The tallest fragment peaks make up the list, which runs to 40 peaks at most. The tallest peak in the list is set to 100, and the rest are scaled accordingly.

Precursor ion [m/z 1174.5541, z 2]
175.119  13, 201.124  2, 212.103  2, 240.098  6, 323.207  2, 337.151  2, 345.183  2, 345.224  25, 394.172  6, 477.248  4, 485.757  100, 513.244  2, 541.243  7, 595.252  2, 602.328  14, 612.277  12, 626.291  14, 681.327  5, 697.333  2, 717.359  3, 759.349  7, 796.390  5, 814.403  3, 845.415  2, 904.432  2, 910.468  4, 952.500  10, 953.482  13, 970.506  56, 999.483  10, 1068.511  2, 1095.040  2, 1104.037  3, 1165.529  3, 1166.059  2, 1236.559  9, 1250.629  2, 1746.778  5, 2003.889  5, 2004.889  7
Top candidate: [Formyl]-NPPGFAFVEFEDPRDAADAVR, good
Modifications: formylation on the N-terminus
Share of listed intensity explained: 59%
Protein: Serine/arginine-rich splicing factor 3 (Srsf3, P84104)
Organism: Mus musculus
Order not shown by the fragments: N1-P2, V8-E9, F10-D12, P13-R14, A16-D18, A19-V20
Peaks accounted for: 175.119 (y_1), 212.103 (a_2), 240.098 (b_2), 337.151 (b_3), 345.224 (y_3), 394.172 (b_4), 513.244 (a_5), 541.243 (b_5), 595.252 (b_6-NH3), 602.328 (y_6), 612.277 (b_6), 626.291 (int. PRDAAD), 681.327 (y_12^2), 717.359 (y_7), 759.349 (b_7), 904.432 (y_16^2), 952.500 (y_9-H2O), 953.482 (y_9-NH3), 970.506 (y_9), 1068.511 (y_10-NH3), 1746.778 (b_15), 2003.889 (b_18), 2004.889 (b_18 M+1)

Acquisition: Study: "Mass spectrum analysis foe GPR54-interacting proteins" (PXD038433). Sample species: Mus musculus. Recorded for this sample: strain: RAW264.7; material: macrophage cell line whole-cell lysate; time: 20 minutes; extract: anti-Gpr54 immunoprecipitation, on-bead tryptic digest. Proteins were digested with trypsin. Instrument: Q Exactive, HCD.